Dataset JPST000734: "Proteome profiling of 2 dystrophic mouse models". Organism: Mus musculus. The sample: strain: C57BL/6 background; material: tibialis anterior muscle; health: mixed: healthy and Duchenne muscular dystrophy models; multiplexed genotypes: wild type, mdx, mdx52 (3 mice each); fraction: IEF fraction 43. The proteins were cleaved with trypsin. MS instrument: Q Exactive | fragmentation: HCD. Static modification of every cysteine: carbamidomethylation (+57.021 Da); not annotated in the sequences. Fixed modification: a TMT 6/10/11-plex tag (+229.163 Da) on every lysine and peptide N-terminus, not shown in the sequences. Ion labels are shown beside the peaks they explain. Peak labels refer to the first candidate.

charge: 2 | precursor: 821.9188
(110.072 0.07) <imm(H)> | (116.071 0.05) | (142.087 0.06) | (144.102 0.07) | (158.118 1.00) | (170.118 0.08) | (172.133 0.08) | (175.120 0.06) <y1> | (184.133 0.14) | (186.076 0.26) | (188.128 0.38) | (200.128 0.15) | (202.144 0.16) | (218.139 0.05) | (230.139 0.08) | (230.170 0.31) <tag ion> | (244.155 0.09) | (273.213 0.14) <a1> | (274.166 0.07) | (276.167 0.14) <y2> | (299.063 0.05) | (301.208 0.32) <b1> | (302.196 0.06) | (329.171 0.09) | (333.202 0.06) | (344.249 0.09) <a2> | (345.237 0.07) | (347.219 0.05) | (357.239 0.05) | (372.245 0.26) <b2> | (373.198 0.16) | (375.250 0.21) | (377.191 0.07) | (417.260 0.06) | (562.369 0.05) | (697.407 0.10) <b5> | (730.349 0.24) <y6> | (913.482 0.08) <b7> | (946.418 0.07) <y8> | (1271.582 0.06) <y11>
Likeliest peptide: AAPLDTDHTSETR
P(correct): 99%
Mods: only the fixed ones
Precursor error: +4.2 ppm
Share of listed intensity explained: 34%
Bond coverage: 6 of 12
Protein match: Cardiomyopathy-associated protein 5 (Cmya5, E9QLJ0)
Protein positions: 1807-1819
Cleavage: one end was not made by the enzyme
Order not shown by the fragments: P3-D5, T6-D7, H8-E11